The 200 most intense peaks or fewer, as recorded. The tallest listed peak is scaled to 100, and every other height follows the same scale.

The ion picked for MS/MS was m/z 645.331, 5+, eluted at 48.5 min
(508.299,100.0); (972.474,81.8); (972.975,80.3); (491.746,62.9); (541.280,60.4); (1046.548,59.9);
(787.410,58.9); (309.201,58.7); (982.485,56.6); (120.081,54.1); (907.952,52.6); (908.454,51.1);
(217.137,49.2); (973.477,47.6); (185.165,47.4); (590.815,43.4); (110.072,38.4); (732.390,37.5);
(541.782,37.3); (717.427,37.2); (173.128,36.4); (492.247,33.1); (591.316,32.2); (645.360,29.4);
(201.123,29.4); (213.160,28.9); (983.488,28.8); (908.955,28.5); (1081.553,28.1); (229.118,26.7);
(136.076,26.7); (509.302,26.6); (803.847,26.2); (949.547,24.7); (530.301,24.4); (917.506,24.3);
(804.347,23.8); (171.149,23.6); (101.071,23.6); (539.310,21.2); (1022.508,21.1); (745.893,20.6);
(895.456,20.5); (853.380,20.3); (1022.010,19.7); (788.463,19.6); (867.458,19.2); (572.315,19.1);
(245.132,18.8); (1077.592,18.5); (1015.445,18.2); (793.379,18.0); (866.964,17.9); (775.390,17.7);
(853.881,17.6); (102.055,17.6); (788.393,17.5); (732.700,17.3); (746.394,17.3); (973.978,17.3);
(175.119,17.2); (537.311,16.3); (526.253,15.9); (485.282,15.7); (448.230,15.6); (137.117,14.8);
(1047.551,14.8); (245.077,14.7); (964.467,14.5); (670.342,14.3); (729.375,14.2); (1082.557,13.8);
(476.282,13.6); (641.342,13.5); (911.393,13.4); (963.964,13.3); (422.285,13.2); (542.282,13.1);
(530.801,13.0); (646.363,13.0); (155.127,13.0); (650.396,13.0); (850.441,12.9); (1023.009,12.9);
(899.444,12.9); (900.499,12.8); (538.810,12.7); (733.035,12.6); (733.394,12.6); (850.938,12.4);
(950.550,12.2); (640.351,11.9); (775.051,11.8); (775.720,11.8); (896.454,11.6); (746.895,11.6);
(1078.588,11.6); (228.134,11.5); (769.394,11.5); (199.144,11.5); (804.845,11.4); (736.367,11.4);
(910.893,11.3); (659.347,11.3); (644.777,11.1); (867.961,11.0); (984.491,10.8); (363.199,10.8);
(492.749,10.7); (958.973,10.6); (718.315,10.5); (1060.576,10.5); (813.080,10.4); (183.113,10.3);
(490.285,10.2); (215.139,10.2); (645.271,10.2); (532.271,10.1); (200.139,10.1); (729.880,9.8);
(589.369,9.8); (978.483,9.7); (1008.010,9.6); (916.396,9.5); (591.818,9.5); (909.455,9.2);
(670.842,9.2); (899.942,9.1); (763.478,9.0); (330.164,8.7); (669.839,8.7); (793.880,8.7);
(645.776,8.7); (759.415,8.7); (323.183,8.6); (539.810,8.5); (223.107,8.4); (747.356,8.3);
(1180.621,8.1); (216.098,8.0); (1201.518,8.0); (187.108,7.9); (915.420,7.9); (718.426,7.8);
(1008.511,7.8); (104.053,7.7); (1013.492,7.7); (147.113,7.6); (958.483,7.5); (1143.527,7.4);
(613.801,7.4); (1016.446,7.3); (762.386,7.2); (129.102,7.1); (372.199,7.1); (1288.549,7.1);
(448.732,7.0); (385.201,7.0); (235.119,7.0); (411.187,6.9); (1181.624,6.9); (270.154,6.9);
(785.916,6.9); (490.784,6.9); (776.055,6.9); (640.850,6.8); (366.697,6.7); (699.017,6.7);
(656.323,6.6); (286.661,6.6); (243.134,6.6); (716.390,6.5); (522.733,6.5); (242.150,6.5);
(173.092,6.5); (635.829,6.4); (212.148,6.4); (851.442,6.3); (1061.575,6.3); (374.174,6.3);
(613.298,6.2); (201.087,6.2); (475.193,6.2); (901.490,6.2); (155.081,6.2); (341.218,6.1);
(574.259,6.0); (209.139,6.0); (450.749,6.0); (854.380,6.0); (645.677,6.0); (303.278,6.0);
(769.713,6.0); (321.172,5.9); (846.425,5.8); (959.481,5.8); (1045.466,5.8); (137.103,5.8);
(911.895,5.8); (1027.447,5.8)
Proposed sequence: TRNLSSQLQTGRDLEDEVVVSYSHPHVR [firm]
Chemical formula: C136H220N44O47
Explained intensity: 55%
Protein's organism: Homo sapiens
Precursor neutral mass: 3221.619 Da
Order not shown by the fragments: T1-N3, Q9-D13, P25-V27
Assigned peaks:
101.07	Q immonium
102.06	E immonium
110.07	H immonium
136.08	Y immonium
171.15	internal-VV-28
173.13	internal-LS-28
175.12	y1
183.11	internal-LS-18
187.11	internal-VS
199.14	internal-VV
200.14	internal-NL-28
201.12	internal-LS
215.14	internal-LE-28
216.10	internal-SQ
228.13	internal-NL
229.12	internal-DL
235.12	internal-HP
242.15	internal-QL
243.13	internal-LE
245.08	internal-ED
286.66	b5^2+
321.17	b6-18^2+
323.18	y5^2+
366.70	y6^2+
372.20	b3
385.20	b7-18^2+
448.23	y7^2+
448.73	y7^2+ M+1
450.75	b8^2+
475.19	internal-SYSH
485.28	b4
490.29	y4-18
491.75	y8^2+
492.25	y8^2+ M+1
492.75	y8^2+ M+2
508.30	y4
509.30	y4 M+1
532.27	y9-18^2+
541.28	y9^2+
541.78	y9^2+ M+1
542.28	y9^2+ M+2
572.32	b5
590.82	y10^2+
591.32	y10^2+ M+1
591.82	y10^2+ M+2
640.35	y11^2+
640.85	y11^2+ M+1
641.34	b6-18
659.35	b6
729.38	b13^2+
729.88	b13^2+ M+1
732.39	y6
733.39	y6 M+1
759.42	a7
762.39	y13^2+
769.39	b7-18
775.05	y20^3+
775.39	y20^3+ M+1
775.72	y20^3+ M+2
776.06	y20^3+ M+3
785.92	b14^2+
787.41	b7
850.44	b15^2+
850.94	b15^2+ M+1
851.44	b15^2+ M+2
895.46	y7
896.45	y7 M+1
899.44	b16-17^2+
899.94	b16-17^2+ M+1
907.95	b16^2+
908.45	b16^2+ M+1
908.96	b16^2+ M+2
909.46	b16^2+ M+3
963.96	b17-17^2+
964.47	b17-17^2+ M+1
972.47	b17^2+
972.98	b17^2+ M+1
973.48	b17^2+ M+2
973.98	b17^2+ M+3
982.49	y8
983.49	y8 M+1
984.49	y8 M+2
1013.49	b18-17^2+
1022.01	b18^2+
1022.51	b18^2+ M+1
1023.01	b18^2+ M+2
1081.55	y9
1082.56	y9 M+1
1180.62	y10
1181.62	y10 M+1

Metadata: Taxon: Homo sapiens. Experimental condition: strain: HEK293; material: cells; extract: total proteome; method: SILAC labelling; fraction: 03. Cleaved with trypsin. Fragmentation used: HCD.